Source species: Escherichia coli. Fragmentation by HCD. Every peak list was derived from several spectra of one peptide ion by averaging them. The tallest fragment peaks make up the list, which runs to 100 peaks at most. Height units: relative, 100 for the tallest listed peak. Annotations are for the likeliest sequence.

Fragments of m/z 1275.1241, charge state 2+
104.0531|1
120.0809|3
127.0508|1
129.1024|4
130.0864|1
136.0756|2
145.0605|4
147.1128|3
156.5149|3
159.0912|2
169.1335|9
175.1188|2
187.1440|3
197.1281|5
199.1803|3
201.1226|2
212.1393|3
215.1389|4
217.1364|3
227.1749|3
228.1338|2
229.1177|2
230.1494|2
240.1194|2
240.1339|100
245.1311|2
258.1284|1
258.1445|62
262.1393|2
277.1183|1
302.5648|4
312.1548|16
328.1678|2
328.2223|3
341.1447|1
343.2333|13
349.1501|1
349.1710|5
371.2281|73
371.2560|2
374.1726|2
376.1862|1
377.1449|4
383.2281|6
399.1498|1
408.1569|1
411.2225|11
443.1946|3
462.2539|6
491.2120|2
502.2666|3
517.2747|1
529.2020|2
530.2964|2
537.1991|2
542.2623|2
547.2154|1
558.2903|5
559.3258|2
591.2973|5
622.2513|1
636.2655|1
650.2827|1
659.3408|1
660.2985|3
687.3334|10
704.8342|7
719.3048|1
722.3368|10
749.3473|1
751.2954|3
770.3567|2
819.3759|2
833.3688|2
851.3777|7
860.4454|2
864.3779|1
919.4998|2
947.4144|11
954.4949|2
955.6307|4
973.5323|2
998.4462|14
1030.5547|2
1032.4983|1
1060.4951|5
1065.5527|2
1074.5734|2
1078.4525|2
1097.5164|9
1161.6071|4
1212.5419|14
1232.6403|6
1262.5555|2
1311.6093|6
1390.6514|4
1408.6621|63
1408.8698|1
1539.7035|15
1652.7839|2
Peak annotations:
104.0531 imm M
120.0809 imm F
129.1024 y1-H2O
130.0864 y1-NH3
136.0756 imm Y
147.1128 y1
217.1364 a2
245.1311 b2
262.1393 y2
312.1548 int(PVD)
328.1678 b3-CH4SO
328.2223 int(TII)
343.2333 int(KTI)
349.1710 y3
374.1726 int(MEL)
376.1862 int(VFE)
408.1569 int(FEM)
411.2225 int(PVDV)
443.1946 int(MPVD)
462.2539 y4
491.2120 int(DVFE)
537.1991 int(FEME)
558.2903 int(PVDVF)
591.2973 y5
687.3334 int(PVDVFE)
704.8342 y12²⁺
722.3368 y6
770.3567 y13²⁺
833.3688 y7-H2O
851.3777 y7
998.4462 y8
1097.5164 y9
1212.5419 y10
1311.6093 y11
1390.6514 y12-H2O
1408.6621 y12
1539.7035 y13
1652.7839 y14
ID: MLM[Oxidation]YKTIIMPVDVFEMELSDK
Reliability: 65%
Runners-up: M[Oxidation]LMYKTIIMPVDVFEMELSDK (prob. 30%)